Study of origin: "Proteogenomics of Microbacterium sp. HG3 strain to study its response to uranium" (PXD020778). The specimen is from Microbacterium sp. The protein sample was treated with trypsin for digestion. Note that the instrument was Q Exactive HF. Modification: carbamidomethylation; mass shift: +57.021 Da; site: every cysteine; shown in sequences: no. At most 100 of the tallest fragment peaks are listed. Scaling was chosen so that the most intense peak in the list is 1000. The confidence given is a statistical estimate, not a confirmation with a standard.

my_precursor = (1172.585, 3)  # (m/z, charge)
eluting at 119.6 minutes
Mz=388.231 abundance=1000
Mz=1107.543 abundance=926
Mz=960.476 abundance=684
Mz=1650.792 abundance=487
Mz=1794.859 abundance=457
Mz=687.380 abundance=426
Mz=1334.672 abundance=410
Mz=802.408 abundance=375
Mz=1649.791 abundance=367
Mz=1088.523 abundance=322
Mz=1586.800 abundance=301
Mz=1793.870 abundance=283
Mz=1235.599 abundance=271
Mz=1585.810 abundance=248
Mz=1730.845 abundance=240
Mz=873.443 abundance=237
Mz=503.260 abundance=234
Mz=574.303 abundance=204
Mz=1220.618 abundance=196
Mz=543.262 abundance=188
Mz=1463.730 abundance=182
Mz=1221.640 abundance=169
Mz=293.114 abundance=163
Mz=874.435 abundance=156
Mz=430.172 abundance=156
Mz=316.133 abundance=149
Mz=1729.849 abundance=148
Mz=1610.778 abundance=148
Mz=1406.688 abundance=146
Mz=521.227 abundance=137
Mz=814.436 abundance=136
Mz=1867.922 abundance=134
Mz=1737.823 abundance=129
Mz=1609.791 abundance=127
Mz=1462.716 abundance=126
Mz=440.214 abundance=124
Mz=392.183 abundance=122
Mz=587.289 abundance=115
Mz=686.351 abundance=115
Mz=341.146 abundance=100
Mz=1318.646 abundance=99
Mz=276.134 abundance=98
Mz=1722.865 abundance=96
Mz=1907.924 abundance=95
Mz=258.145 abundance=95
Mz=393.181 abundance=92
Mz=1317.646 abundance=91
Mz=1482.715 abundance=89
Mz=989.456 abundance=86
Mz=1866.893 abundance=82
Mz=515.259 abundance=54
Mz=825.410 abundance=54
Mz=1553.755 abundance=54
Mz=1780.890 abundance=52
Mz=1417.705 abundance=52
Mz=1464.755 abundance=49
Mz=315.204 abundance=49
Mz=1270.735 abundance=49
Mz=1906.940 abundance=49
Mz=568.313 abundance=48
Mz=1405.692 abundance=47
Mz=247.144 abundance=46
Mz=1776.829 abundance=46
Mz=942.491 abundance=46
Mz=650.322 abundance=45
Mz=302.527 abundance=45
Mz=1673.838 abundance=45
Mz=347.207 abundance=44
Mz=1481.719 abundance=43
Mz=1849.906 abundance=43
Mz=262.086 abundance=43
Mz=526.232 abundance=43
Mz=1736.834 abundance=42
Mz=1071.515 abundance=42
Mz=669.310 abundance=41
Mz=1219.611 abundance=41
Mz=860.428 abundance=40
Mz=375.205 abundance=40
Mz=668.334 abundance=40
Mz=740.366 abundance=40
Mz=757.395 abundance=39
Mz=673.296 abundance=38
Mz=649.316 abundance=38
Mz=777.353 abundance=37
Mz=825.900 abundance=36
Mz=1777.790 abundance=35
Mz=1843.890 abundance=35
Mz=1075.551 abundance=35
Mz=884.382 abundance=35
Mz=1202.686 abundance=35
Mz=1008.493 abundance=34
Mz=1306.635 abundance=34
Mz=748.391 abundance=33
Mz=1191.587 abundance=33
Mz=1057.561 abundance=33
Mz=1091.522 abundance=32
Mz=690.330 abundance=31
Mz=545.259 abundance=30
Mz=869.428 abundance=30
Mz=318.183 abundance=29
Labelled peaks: [(247.144, "internal VF"), (258.145, "internal EK"), (262.086, "internal M(+15.99)N"), (276.134, "internal AGF"), (293.114, "internal YE"), (316.133, "internal PAM(+15.99)"), (318.183, "internal FVA"), (341.146, "internal PEN"), (375.205, "internal NLF"), (388.231, "y4"), (392.183, "b3"), (440.214, "internal PENV"), (503.260, "y5"), (521.227, "b4"), (543.262, "internal PAM(+15.99)NL"), (574.303, "y6"), (649.316, "b5"), (686.351, "internal PENVFV"), (687.380, "y7"), (690.330, "internal PAM(+15.99)NLF"), (802.408, "y8"), (825.410, "y16^2+"), (873.443, "y9"), (960.476, "y10"), (989.456, "b8"), (1071.515, "b9-NH3"), (1088.523, "b9"), (1091.522, "b20^2+"), (1107.543, "y11"), (1220.618, "y12"), (1235.599, "b10"), (1317.646, "b11-NH3"), (1318.646, "b11-NH3 13C"), (1334.672, "b11"), (1405.692, "b12"), (1406.688, "b26-NH3^2+"), (1417.705, "y14-CH4SO"), (1462.716, "b13"), (1463.730, "b13 13C"), (1481.719, "y14"), (1553.755, "y30-H2O^2+"), (1609.791, "b14"), (1649.791, "y16"), (1650.792, "y16 13C"), (1722.865, "b15"), (1729.849, "y18-CH4SO"), (1730.845, "y18-CH4SO 13C"), (1736.834, "y17"), (1776.829, "y18-NH3"), (1793.870, "y18"), (1794.859, "y18 13C"), (1849.906, "b17-NH3"), (1866.893, "b17"), (1906.940, "y19")]
First choice: DLYEKPENVFVAGFIGSPAM(+15.99)NLFSADLADGGVR (prob. 0.90)
Calculated monoisotopic mass: 3514.7079 Da
Intensity explained: 76%
Backbone bonds with an ion: 24 of 32
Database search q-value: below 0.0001
Observed mass: 3514.733 Da
Order not fixed by the main ion series: D1-Y3, P6-N8, P18-A19, G30-R33